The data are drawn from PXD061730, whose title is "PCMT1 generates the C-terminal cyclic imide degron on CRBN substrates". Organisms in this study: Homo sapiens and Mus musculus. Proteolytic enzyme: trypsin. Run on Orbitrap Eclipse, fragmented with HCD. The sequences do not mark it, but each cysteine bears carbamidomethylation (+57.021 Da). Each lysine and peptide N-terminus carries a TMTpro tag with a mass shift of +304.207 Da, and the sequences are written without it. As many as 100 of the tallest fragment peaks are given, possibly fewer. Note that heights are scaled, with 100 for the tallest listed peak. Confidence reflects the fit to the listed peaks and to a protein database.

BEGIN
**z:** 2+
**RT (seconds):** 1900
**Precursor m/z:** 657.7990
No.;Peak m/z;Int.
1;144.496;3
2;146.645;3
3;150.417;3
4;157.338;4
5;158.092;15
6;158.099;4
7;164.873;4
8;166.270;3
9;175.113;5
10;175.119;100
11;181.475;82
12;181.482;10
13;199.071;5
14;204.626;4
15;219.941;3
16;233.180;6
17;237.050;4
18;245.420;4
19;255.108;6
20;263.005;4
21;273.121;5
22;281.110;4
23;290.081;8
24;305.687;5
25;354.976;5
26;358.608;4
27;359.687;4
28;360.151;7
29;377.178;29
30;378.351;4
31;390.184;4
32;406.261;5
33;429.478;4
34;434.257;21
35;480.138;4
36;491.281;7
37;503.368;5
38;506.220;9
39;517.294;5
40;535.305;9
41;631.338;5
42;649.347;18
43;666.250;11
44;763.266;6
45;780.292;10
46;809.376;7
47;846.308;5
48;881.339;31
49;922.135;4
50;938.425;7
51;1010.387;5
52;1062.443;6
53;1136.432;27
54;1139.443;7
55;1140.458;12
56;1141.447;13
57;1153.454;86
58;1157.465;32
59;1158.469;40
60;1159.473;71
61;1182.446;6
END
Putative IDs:
  ETNCESDR, 0.99
Mods: only the fixed ones
Formula: C44[13C]7H84N14[15N]2O22S
Error: -0.6 ppm
Share of listed intensity explained: 36%
Bond coverage: 6 of 7
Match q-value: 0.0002
Neutral mass: 1313.583 Da
Labelled peaks:
175.119 → y1
881.339 → y7
377.178 → y3
434.257 → b1
649.347 → b3
158.092 → y1-NH3
666.250 → y5
780.292 → y6
506.220 → y4
535.305 → b2
938.425 → b5
809.376 → b4
360.151 → y3-NH3
763.266 → y6-NH3
631.338 → b3-H2O
517.294 → b2-H2O
406.261 → a1
273.121 → y2-NH3